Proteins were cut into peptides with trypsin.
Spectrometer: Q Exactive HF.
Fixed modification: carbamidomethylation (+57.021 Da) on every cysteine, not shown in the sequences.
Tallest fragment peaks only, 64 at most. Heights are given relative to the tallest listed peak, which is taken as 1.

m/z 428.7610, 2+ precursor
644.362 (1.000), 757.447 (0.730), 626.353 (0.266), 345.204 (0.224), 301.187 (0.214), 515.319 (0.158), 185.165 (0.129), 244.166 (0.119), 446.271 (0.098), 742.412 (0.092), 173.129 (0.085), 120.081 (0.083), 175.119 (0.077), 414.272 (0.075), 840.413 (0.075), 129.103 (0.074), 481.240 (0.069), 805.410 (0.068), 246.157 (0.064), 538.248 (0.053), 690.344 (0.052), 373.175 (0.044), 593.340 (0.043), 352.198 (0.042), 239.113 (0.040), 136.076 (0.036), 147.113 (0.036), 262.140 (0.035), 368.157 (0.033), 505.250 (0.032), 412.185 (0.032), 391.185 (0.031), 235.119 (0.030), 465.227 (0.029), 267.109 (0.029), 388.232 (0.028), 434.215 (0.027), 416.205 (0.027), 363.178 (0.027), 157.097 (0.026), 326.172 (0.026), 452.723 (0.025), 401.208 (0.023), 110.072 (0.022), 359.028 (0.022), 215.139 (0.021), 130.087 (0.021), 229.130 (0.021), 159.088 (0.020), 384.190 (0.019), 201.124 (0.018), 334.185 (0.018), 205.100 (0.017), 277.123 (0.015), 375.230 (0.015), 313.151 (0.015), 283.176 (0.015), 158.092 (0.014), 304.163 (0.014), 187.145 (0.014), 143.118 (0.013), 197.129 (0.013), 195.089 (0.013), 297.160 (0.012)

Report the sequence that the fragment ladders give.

The 2+ precursor ion, m/z 428.7610, has neutral mass 855.507 Da.

y series from the C-terminal end, starting value H2O + H+ (19.018):
y1 147.113: +128.095 = K
y2 244.166: +97.053 = P
y3 301.187: +57.021 = G
y4 414.272: +113.085 = L/I
y5 515.319: +101.047 = T
y6 644.362: +129.043 = E
y7 757.447: +113.085 = L/I
Taking the last y ion from MH+ leaves 99.07 = V

The assignment is VLETLGPK, and calculation gives its mass as 855.507 Da. The ladders do not distinguish L from I.

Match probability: 0.99
Peak identities:
644.36,y6
757.45,y7
626.35,y6-18
301.19,y3
515.32,y5
185.17,a2
244.17,y2
414.27,y4
129.10,y1-18
147.11,y1
215.14,int TL
130.09,y1-17
283.18,y3-18
187.15,int TL-28
197.13,int TL-18